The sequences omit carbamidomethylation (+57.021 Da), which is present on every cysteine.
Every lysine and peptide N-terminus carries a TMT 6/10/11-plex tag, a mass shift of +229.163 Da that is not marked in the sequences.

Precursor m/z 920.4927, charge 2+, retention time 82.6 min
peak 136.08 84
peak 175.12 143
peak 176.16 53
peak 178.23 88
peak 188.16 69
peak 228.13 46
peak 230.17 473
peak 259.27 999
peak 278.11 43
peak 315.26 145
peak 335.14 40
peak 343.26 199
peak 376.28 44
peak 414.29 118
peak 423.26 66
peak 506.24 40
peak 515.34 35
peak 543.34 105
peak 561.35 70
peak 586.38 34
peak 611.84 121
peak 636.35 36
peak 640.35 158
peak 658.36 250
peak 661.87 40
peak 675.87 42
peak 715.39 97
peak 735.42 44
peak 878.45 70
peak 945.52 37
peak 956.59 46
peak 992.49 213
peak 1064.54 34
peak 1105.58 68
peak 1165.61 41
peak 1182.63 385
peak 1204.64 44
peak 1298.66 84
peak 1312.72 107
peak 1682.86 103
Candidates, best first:
* LAEN[Deamidated]GYNIVINYAR [firm]
Modifications: deamidation on N4
Monoisotopic mass: 1838.9730 Da
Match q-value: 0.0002
Species: Bacillus subtilis
Precursor neutral mass: 1838.971 Da
Order taken from the database: I10-A13
Assigned peaks: 136.08 [imm(Y)], 175.12 [y1], 228.13 [NI internal], 230.17 [tag ion], 278.11 [YN internal], 315.26 [a1], 335.14 [GYN internal], 343.26 [b1], 414.29 [b2], 506.24 [y4-NH3], 515.34 [a3], 543.34 [b3], 636.35 [y5], 640.35 [b4-H2O], 658.36 [b4], 715.39 [b5], 735.42 [y6], 878.45 [b6], 945.52 [y8-NH3], 992.49 [b7], 1105.58 [b8], 1165.61 [y10-NH3], 1182.63 [y10], 1204.64 [b9]

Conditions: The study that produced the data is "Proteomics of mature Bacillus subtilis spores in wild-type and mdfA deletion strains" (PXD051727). Organism of origin: Bacillus subtilis PY79. Conditions of this sample: strain: PY79; material: mature spores; extract: high pH reversed-phase peptide fraction; fraction: 3. enzyme=trypsin. Recorded on Orbitrap Fusion.